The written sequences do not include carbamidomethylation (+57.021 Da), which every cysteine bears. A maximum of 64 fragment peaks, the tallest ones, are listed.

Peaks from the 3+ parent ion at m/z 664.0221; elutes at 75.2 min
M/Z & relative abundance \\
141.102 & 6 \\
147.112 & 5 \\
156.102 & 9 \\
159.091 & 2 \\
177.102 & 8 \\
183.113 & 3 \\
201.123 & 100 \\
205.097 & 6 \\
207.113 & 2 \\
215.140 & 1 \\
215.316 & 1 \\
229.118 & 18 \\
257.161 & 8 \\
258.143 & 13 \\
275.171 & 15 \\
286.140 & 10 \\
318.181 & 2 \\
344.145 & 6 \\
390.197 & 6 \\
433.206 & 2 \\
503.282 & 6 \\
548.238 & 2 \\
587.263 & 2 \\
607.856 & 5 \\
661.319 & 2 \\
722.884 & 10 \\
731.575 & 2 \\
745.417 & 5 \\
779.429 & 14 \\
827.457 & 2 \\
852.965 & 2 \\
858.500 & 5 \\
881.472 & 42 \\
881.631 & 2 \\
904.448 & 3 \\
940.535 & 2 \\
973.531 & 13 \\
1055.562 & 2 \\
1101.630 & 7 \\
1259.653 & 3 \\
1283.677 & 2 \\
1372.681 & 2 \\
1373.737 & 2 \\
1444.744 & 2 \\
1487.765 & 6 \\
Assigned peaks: 147.112 (y1), 177.102 (internal GF-28), 201.123 (a2), 205.097 (internal GF), 229.118 (b2), 257.161 (y2-18), 258.143 (a3), 275.171 (y2), 286.140 (b3), 318.181 (internal IGF), 344.145 (internal LDD), 390.197 (y3), 433.206 (b4), 503.282 (y4), 607.856 (y9^2), 661.319 (b6), 722.884 (y11^2), 745.417 (y5), 779.429 (y12^2), 852.965 (y13^2), 858.500 (y6), 881.472 (y14^2), 973.531 (y7), 1101.630 (y8), 1444.744 (y11), 1487.765 (b12)
Interpretation: DIGFLDDLKDLK[GG]IDQK
Confidence: 99%
Close rivals: -
Modifications: a diglycine remnant of ubiquitin on K12
Explained intensity: 86%
Cleavages seen: 14 of 15
From protein: tRNA pseudouridine synthase Pus10 (Pus10, Q9D3U0)
Location: 426-441
Species: Mus musculus
Measured neutral mass: 1989.044 Da
Order not shown by the fragments: D1-I2

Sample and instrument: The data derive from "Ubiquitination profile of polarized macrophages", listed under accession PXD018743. The sample analysed here came from Mus musculus. Recorded for this sample: material: macrophages; treatment: lipopolysaccharide; extract: K-ε-GG ubiquitin remnant peptide enrichment. Protein digestion was performed with trypsin. Instrument used: Q Exactive. Fragmentation used: HCD.